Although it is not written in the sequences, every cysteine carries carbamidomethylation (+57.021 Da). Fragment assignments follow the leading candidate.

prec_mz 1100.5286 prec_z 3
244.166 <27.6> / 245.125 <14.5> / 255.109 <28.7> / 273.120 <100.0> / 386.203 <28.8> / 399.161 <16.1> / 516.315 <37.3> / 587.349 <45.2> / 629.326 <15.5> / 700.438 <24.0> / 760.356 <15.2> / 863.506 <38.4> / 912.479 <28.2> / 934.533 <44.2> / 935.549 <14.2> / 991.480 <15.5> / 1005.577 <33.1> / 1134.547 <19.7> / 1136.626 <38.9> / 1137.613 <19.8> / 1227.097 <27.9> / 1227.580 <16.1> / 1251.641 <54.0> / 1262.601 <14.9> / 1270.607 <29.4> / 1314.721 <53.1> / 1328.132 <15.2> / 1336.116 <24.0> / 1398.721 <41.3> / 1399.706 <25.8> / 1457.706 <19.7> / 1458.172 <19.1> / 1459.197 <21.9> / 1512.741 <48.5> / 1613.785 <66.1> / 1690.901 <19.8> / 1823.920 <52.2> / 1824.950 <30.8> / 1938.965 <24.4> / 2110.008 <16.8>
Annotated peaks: {"244.17": "y2 +PK", "516.32": "y5 +GSK", "587.35": "y6 +A", "700.44": "y7 +L", "863.51": "y8 +Y", "934.53": "y9 +A", "1005.58": "y10 +A", "1136.63": "y11 +M", "1251.64": "y12 +D", "1398.72": "y13 +F", "1512.74": "y14 +N", "1613.79": "y15 +T", "1823.92": "y17 +PL", "912.48": "y17 2+", "2110.01": "y20 +GDN", "1134.55": "y22 2+ +AS", "1227.10": "y24 2+ +GQ", "1270.61": "y25 2+ +S", "1336.12": "y26 2+ +M", "1457.71": "y29 2+ +SGV", "273.12": "b3 +NSA", "386.20": "b4 +L", "629.33": "b7 +SGV", "760.36": "b8 +M", "255.11": "b3-H2O", "245.13": "a3"}
Best hit: NSALSGVMSGQASGDNPLTNFDMAAYLAGSKPK
How sure: 99%
Not ruled out: nothing close
Modifications: none
Formula: C140H223N39O49S2
Error: +1.3 ppm
Share of listed intensity explained: 75%
Organism: Gibberella zeae
Observed mass: 3298.564 Da

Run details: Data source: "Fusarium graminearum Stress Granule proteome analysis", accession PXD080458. Organism(s): Fusarium graminearum. The protease used was trypsin. The experiment used Q Exactive as its mass spectrometer.